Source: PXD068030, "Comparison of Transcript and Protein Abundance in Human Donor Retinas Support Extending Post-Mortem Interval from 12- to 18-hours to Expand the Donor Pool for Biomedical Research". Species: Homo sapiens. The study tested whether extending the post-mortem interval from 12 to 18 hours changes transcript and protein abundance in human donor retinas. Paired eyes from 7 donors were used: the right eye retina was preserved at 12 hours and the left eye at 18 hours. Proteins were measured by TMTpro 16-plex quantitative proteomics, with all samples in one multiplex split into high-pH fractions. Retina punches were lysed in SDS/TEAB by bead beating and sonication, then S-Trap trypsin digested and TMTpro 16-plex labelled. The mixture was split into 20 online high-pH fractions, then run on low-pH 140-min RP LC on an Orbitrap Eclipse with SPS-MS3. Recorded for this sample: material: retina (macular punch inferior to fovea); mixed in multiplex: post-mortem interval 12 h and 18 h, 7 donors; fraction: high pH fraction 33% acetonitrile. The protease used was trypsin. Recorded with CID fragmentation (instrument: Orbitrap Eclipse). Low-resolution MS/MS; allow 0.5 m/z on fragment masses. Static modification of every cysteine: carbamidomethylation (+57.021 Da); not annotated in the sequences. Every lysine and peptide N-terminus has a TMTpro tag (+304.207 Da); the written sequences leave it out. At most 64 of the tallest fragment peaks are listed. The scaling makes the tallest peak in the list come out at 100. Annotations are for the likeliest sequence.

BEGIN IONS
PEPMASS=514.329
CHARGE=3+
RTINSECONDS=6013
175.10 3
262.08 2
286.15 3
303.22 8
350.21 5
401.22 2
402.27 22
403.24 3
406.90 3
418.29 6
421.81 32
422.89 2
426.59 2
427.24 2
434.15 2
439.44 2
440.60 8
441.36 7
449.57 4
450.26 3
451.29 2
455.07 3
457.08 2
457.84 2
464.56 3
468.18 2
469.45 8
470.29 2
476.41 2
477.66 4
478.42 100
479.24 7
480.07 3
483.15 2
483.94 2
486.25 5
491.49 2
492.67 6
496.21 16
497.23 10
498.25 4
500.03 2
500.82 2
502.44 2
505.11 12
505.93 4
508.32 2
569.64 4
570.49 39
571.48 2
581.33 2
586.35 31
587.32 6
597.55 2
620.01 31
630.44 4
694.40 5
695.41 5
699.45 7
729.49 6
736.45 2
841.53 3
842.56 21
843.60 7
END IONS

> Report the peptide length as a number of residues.
11 residues long.

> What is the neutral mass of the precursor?
With 1.00728 as the proton mass, (m/z − 1.00728) × 3 = 1539.965 Da.

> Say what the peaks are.
m/z 175.10: y1
m/z 303.22: y2
m/z 402.27: y3
m/z 586.35: y5
m/z 699.45: y6
m/z 350.21: y6++
m/z 406.90: y7++
m/z 418.29: b1
m/z 729.49: b4
m/z 842.56: b5
m/z 421.81: b5++
m/z 478.42: b6++
m/z 570.49: b8++
m/z 620.01: b9++
m/z 286.15: y2-NH3
m/z 505.11: b7-H2O++
m/z 403.24: y3 13C
m/z 587.32: y5 13C
m/z 843.60: b5 13C

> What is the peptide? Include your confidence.
LVPDLLAIVQR - 0.99

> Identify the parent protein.
HEAT repeat-containing protein 1 (HEATR1, Q9H583), residues 1644 to 1654.

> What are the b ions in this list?
b1, b4, b5, b6, b8 and b9.